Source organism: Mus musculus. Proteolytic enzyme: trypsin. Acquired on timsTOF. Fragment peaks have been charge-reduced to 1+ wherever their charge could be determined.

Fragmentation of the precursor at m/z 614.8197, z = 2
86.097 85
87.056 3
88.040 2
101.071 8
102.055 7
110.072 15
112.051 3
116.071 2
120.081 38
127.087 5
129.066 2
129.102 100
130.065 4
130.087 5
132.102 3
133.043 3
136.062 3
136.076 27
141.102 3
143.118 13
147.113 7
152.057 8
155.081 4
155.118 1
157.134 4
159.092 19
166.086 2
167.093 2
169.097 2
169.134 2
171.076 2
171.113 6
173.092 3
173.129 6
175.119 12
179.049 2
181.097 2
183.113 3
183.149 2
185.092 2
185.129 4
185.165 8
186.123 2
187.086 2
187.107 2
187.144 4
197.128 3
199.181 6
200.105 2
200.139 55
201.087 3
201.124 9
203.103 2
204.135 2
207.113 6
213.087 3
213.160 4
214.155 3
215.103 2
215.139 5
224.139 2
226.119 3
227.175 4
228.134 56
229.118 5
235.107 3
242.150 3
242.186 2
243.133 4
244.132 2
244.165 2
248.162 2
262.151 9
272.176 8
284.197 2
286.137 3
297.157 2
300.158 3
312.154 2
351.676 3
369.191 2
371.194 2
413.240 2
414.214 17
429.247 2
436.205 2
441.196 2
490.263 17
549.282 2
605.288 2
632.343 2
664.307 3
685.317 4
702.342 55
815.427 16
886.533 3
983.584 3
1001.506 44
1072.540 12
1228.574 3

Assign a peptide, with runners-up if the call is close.
(cam)-VAWIPDVESR
Assignment confidence: 85%
Alternatives: other [15%]

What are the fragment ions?
mz,ion
86.10,imm(L/I)
88.04,imm(D)
102.06,imm(E)
129.10,a(1)+
159.09,imm(W)
175.12,y(1)+
185.09,int. PD-CO
187.11,int. DV-CO
200.14,a(2)+
201.12,int. VE-CO
213.09,int. PD
215.10,int. DV
228.13,b(2)+
229.12,int. VE
262.15,y(2)+
312.15,int. PDV
351.68,y(6)++
414.21,b(3)+
441.20,int. PDVE
490.26,y(4)+
605.29,y(5)+
685.32,y(6)-NH3+
702.34,y(6)+
815.43,y(7)+
1001.51,y(8)+
1072.54,y(9)+

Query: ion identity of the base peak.
m/z 129.102 is a(1)+: the first residue (V), charge 1+, minus CO.

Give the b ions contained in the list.
b2 and b3.

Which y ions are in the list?
y1, y2, y4, y5, y6, y7, y8 and y9.

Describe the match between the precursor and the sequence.
Taking 614.8197 as the calculated m/z, the error equals 0.0 ppm.